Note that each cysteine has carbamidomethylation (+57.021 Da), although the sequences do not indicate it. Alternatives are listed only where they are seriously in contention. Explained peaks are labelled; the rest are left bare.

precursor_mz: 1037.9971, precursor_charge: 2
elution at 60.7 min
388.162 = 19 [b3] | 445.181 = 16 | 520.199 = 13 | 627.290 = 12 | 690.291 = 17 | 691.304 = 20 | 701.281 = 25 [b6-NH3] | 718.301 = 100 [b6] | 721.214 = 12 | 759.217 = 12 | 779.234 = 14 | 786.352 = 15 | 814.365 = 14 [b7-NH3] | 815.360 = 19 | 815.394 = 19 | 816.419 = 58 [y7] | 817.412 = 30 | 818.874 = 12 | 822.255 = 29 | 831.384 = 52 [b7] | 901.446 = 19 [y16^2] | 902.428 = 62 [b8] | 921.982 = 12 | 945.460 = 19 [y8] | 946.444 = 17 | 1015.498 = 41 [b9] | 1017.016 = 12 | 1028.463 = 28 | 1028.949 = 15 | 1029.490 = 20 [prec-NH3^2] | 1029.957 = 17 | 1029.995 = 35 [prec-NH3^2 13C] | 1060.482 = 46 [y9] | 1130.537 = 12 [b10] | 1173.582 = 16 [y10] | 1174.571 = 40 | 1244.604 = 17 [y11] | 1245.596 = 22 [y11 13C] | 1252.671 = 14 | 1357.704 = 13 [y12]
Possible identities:
1. CLNCGIIALDEPTTNLDR (fairly confident)
PTMs: only the fixed ones
Formula: C85H143N25O31S2
Monoisotopic mass: 2073.9823 Da
Intensity explained: 60%
Bonds covered: 8 of 17
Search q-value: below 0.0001
Species: Homo sapiens
Neutral mass: 2073.980 Da
Termini: one end was not made by the enzyme
Stretches of unproven order: C1-L2, C4-I6, P12-R18

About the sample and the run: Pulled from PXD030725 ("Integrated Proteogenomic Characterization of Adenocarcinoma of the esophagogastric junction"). The sample derives from Homo sapiens. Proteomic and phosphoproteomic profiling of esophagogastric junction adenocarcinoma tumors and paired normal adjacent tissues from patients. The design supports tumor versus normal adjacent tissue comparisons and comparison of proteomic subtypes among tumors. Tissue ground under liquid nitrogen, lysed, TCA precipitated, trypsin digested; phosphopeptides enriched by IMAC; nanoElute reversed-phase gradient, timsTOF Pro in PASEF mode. Sample details: material: esophagogastric junction tissue. The peptides result from digestion with trypsin.